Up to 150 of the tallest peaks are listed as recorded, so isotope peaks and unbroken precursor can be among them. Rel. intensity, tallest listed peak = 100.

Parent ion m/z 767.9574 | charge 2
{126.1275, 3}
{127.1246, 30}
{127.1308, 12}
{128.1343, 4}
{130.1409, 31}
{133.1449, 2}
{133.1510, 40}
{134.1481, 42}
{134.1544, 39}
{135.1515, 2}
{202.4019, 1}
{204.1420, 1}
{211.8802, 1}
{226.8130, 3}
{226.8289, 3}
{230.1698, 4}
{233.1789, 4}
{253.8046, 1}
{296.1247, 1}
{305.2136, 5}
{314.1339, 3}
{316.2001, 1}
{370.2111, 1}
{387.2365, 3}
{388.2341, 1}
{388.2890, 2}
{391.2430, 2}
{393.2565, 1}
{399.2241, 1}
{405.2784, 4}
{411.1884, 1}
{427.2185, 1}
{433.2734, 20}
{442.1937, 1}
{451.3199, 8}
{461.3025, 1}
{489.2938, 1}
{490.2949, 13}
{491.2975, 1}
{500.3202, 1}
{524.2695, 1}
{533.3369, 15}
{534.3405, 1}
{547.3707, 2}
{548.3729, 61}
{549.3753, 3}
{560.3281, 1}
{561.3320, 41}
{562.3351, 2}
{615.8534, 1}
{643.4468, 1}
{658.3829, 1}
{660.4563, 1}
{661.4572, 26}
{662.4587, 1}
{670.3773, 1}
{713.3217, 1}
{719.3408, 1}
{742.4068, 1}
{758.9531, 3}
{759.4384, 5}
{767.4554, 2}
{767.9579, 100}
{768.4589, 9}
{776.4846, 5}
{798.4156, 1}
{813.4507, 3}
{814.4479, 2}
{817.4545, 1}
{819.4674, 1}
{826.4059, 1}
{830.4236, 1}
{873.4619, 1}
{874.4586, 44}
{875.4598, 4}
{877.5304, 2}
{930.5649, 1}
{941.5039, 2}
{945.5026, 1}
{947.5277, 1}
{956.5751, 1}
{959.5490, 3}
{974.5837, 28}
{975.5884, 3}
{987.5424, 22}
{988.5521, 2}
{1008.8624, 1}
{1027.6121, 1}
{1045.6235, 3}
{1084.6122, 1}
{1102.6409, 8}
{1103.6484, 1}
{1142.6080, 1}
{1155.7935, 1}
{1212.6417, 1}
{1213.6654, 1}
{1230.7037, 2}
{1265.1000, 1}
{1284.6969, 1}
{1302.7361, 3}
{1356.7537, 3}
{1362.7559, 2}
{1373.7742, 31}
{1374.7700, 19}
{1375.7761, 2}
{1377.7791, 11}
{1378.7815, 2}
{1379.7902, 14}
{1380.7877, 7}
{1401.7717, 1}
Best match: [TMTpro]-QGAPTDLPK[TMTpro] (confident)
PTMs: a TMTpro tag on the N-terminus and a TMTpro tag on K9; Mass error: -0.6 ppm; Matched intensity: 80%; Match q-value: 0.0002; Precursor neutral mass: 1533.900 Da; Residues the ladder does not order: none
Identified fragments: {"767.96": "precursor^2", "548.37": "y2", "874.46": "b6", "134.15": "reporter ion", "561.33": "b3", "133.15": "reporter ion", "134.15": "reporter ion", "130.14": "reporter ion", "127.12": "reporter ion", "974.58": "y6", "661.46": "y3", "987.54": "b7", "433.27": "b1", "533.34": "a3", "490.29": "b2", "127.13": "reporter ion", "768.46": "precursor^2 13C", "1102.64": "y8", "451.32": "y1", "305.21": "whole tag", "776.48": "y4", "759.44": "b5", "875.46": "b6 13C", "128.13": "reporter ion", "405.28": "a1", "758.95": "precursor-H2O^2", "975.59": "y6 13C", "126.13": "reporter ion", "549.38": "y2 13C", "1045.62": "y7", "959.55": "a7", "314.13": "PTD internal", "135.15": "reporter ion", "133.14": "reporter ion", "988.55": "b7 13C", "562.34": "b3 13C", "877.53": "y5", "662.46": "y3 13C", "643.45": "y3-H2O", "427.22": "PTDL internal", "956.58": "y6-H2O", "742.41": "b5-NH3", "534.34": "a3 13C", "1103.65": "y8 13C", "524.27": "PTDLP internal", "658.38": "b4", "491.30": "b2 13C", "1027.61": "y7-H2O", "296.12": "PTD-H2O internal"}

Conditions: Protein digestion was performed with trypsin. Analysis was carried out on Orbitrap Fusion Lumos.